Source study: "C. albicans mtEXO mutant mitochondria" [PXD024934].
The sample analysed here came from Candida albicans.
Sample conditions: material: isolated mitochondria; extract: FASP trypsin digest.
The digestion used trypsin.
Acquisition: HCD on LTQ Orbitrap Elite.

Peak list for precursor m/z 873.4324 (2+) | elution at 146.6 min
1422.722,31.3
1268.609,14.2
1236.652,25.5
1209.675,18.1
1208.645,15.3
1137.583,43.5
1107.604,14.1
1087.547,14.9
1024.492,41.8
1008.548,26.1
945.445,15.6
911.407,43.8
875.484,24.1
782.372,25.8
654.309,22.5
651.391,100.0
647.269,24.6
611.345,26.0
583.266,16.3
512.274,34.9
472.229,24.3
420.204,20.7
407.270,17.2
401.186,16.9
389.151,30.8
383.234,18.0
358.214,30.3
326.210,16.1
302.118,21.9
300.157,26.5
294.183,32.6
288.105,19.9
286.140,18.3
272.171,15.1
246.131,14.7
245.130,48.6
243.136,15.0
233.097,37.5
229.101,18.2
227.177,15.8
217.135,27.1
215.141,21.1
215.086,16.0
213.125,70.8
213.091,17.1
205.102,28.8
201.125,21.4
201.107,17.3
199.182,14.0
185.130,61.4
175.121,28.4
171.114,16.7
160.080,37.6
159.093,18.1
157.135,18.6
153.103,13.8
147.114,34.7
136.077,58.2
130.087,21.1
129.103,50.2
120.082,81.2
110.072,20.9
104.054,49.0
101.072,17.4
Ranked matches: {"MTSSMTVDEIPFIFK": "confident, 99%"}
Modified residues: none
Elemental formula: C79H124N16O24S2
Calculated mass: 1744.8416 Da
Protein: Uncharacterized protein (CAALFM_C112250CA, Q5A3N2)
Location: 437-451
Protein's organism: Candida albicans
Precursor neutral mass: 1744.850 Da
Residues the ladder does not order: M1-T2, S3-V7, D8-I10, P11-F12
Peak assignments: 147.114 is y1 | 294.183 is y2 | 407.270 is y3 | 651.391 is y5 | 1008.548 is y8 | 233.097 is b2 | 129.103 is y1-H2O | 130.087 is y1-NH3 | 215.086 is b2-H2O | 302.118 is b3-H2O | 389.151 is b4-H2O | 205.102 is a2 | 358.214 is int IPF | 104.054 is M immonium | 120.082 is F immonium